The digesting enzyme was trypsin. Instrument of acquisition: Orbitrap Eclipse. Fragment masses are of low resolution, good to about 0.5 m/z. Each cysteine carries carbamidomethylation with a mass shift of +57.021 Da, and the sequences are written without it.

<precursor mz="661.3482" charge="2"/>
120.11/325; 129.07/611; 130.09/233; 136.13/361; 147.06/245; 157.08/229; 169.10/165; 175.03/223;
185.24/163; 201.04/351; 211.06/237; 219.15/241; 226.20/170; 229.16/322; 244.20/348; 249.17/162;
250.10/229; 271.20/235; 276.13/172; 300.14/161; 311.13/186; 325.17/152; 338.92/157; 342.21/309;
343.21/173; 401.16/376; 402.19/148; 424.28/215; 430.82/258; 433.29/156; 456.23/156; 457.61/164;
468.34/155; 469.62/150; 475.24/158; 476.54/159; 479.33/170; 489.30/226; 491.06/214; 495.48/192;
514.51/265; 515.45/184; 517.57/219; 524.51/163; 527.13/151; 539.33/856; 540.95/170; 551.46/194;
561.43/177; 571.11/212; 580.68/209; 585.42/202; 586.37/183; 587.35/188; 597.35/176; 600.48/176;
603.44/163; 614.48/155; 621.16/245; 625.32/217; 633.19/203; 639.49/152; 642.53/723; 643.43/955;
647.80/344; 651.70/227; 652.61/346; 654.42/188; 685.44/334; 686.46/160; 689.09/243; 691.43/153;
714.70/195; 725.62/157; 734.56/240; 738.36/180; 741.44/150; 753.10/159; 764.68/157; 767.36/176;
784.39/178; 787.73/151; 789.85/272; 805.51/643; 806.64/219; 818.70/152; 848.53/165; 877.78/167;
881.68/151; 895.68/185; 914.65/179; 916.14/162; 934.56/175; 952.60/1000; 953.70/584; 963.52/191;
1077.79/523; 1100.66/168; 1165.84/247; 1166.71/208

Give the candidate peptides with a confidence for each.
1) GVGGVFYQLPER (0.99)

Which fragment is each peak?
952.60 (y7), 642.53 (y5), 805.51 (y6), 129.07 (a2), 953.70 (y7 isotope), 401.16 (y3), 136.13 (imm Y), 652.61 (precursor-H2O++), 120.11 (imm F), 514.51 (y4), 1165.84 (y10), 271.20 (b4), 157.08 (b2), 806.64 (y6 isotope), 517.57 (b6 or y8-H2O++), 1166.71 (y10 isotope), 633.19 (y11++)

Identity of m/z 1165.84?
At m/z 1165.84 the ion is y10, which denotes the last 10 residues (GGVFYQLPER), charge 1+.

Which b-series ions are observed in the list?
b2 and b4.

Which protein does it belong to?
DNA-directed RNA polymerase II RPB9 (POLR2I, A0A125YUP0), residues 88 to 99.